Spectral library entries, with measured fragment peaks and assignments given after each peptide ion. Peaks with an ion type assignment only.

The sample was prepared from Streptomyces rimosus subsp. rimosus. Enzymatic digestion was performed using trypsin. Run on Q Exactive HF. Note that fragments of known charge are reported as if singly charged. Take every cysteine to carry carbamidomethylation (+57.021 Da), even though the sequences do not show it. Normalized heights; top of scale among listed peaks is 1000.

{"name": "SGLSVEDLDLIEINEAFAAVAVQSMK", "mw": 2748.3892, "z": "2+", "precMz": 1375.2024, "masses": [258.145,327.167,345.179,365.186,398.242,426.237,431.178,444.247,457.231,475.235,476.220,493.245,555.278,573.290,592.314,663.351,670.304,688.316,762.419,783.388,801.400,833.458,898.418,904.495,916.427,1011.504,1029.513,1051.562,1122.601,1124.589,1142.597,1251.640,1271.645,1365.687,1478.770,1589.801,1607.813,1720.898,1833.982,1949.019,2062.099,2306.168], "heights": [81,153,74,148,62,174,63,72,61,62,99,218,106,76,254,630,130,144,280,112,129,330,170,293,365,174,227,254,220,76,102,256,75,659,406,88,1000,522,217,122,85,88], "annotation": ["b3","b4-H2O","b4","y3","internal VAVQ","b5-H2O","internal SVED","b5","internal VEDL","y4-H2O","y4-NH3","y4","b6-H2O","b6","y5","y6","b7-H2O","b7","y7","b8-H2O","b8","y8","b9-H2O","y9","b9","b10-H2O","b10","y10","y11","b11-H2O","b11","y12","b12","y13","y14","y15-H2O","y15","y16","y17","y18","y19","y21"]}
Assignment confidence: confident, 99%

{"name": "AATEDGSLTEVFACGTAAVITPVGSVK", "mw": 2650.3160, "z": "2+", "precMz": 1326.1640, "masses": [197.129,226.119,333.214,341.183,346.124,390.236,586.358,614.243,632.256,687.406,727.329,745.338,800.492,828.376,846.382,899.562,957.417,970.602,975.428,1041.638,1056.485,1074.502,1142.684,1199.704,1203.561,1221.572,1290.651,1359.735,1430.769,1577.838,1676.907,1805.948,1907.005,2020.088], "heights": [37,37,37,37,65,182,1000,132,81,666,168,79,375,138,45,210,139,196,75,136,125,94,78,303,67,46,56,391,503,788,353,231,342,46], "annotation": ["internal PV","b3-H2O","y3","internal PVGS","internal TED","y4","y6","b7-H2O","b7","y7","b8-H2O","b8","y8","b9-H2O","b9","y9","b10-H2O","y10","b10","y11","b11-H2O","b11","y12","y13","b12-H2O","b12","y26++","y14","y15","y16","y17","y18","y19","y20"]}
Assignment confidence: confident, 99%

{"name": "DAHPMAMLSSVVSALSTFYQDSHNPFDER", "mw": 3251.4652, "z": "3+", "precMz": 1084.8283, "masses": [235.120,300.138,304.162,306.121,324.131,419.189,431.179,544.262,552.224,570.764,623.262,631.299,663.311,754.302,777.351,777.834,799.385,867.387,914.414,936.409,954.418,1001.445,1023.443,1041.450,1116.471,1122.512,1140.522,1227.505,1239.588,1244.532,1308.610,1379.648,1397.658,1407.594,1510.745,1554.662,1655.708,1742.744,1855.828,1926.871,2013.904,2112.973,2299.055,2386.097,2499.188,2590.178,2630.226,2701.250,2832.296,2911.340,2949.313,3048.411], "heights": [60,120,669,274,1000,66,112,80,110,62,172,47,492,184,363,47,117,228,173,64,99,448,292,163,303,506,175,77,358,288,220,285,132,618,132,354,410,732,354,119,277,211,154,250,118,106,135,109,106,168,77,132], "annotation": ["internal HP","internal PMA","y2","b3-H2O","b3","y3","internal PMAM","internal PMAML","b5","b11++","b6","internal PMAMLS","y5","b7","y6","y12++","b16++","b8","y7","b9-H2O","b9","y8","b10-H2O","b10","y9","b11-H2O","b11","y10-NH3","b12","y10","b13-H2O","b14-H2O","b14","y11","b15","y12","y13","y14","y15","y16","y17","y18","y20","y21","y22","b24","y23","y24","y25","y26-H2O","b27","y27-H2O"]}
Assignment confidence: confident, 99%

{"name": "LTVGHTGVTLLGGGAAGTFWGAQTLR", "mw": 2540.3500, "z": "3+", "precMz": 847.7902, "masses": [175.120,186.088,187.145,199.181,215.139,227.176,243.109,288.204,389.253,508.292,517.314,546.827,588.348,645.370,666.362,737.433,765.428,831.450,866.475,951.569,961.550,978.518,979.561,1079.568,1092.643,1118.574,1136.588,1149.670,1189.618,1206.688,1207.626,1245.698,1263.709,1278.666,1334.755,1392.705,1431.722,1449.728,1675.888], "heights": [197,62,63,66,96,47,69,65,105,44,88,53,161,755,73,41,193,904,251,89,392,347,116,286,245,204,1000,54,108,65,476,71,267,68,51,82,83,310,53], "annotation": ["y1","internal GGA","a2","internal LL-CO","b2","internal LL","internal GGGA","y2","y3","b5","y4","b11++","y5","y6","b7","a8","b8","y7","b9","a10","b10-H2O","y8","b10","y9","b11","y10-H2O","y10","b12","y11-H2O","b13","y11","b14-H2O","b14","y12","b15","y14","y15-H2O","y15","y17"]}
Assignment confidence: confident, 99%

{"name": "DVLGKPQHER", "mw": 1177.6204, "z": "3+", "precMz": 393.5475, "masses": [84.045,84.082,86.097,88.040,101.071,102.055,110.072,112.087,158.092,175.119,186.124,187.108,215.103,226.119,304.162,441.220,569.280,649.307,666.333,794.427,851.450,964.534], "heights": [23,198,305,24,23,22,125,34,21,175,278,751,100,22,25,93,44,36,1000,77,186,170], "annotation": ["imm(E-H2O)","imm(K-NH3)","imm(L/I)","a1","imm(Q)","imm(E)","imm(H)","imm(R-NH3)","y1-NH3","y1","internal GK","a2","b2","internal PQ","y2","y3","y4","y5-NH3","y5","y6","y7","y8"]}
Assignment confidence: confident, 99%

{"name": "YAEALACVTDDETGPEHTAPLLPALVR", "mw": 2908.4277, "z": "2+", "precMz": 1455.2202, "masses": [201.086,235.109,272.124,274.188,364.151,385.209,435.189,520.279,548.272,555.363,619.312,668.447,779.346,878.583,908.484,949.623,1016.526,1050.669,1187.732,1209.530,1238.131,1273.659,1413.829,1470.848,1571.898,1682.916,1700.934,1815.970,1859.795,1930.991,1960.813,2032.021,2131.110,2241.987,2291.146,2344.189,2362.151,2675.315,2909.450], "heights": [10,18,14,10,23,10,44,13,29,235,30,44,25,256,15,100,12,96,89,13,22,22,67,123,94,16,97,102,24,61,23,109,60,23,83,14,44,11,1000], "annotation": ["internal AE","b2","internal AEA","y2","b3","internal AEAL","b4","a5","b5","y5","b6","y6","b7","y8","y17++","y9","y19++","y10","y11","b11","y23++","y24++","y13","y14","y15","y16-H2O","y16","y17","b17","y18","b18","y19","y20","b21","y21","y22-H2O","y22","y25","precursor"]}
Assignment confidence: confident, 99%